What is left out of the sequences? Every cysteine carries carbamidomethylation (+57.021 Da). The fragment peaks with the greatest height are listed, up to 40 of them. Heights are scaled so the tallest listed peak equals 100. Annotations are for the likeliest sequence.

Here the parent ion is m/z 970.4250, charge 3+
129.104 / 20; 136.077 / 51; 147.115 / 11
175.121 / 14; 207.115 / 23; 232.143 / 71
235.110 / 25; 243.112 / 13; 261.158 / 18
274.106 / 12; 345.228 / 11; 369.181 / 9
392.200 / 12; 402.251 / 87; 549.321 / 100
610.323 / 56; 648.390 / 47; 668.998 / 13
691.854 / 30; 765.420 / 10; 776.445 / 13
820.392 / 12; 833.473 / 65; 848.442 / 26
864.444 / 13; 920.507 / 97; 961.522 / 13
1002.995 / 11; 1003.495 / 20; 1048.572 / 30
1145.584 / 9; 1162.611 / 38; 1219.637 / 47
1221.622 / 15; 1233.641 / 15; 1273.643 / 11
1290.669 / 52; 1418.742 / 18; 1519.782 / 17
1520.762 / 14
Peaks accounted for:
- 136.077: immonium Y
- 175.121: y1+
- 232.143: y2+
- 243.112: internal-NQ
- 345.228: y3+
- 402.251: y4+
- 549.321: y5+
- 648.390: y6+
- 776.445: y7+
- 833.473: y8+
- 920.507: y9+
- 1048.572: y10+
- 1145.584: y11-NH3+
- 1162.611: y11+
- 1233.641: y12+
- 1273.643: y13-NH3+
- 1290.669: y13+
- 1418.742: y14+
- 1519.782: y15+
Proposed sequence: CDNSSM[Oxidation]SLQMGYTQGANQSGQVFGLGR (45%) / CDNSSMSLQM[Oxidation]GYTQGANQSGQVFGLGR (40%)
These differ only in where the modification sits.
Organism: Homo sapiens | Precursor neutral mass: 2908.253 Da

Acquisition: The sample originates from Homo sapiens. Peptides were produced with trypsin as the protease. Fragmentation type: HCD.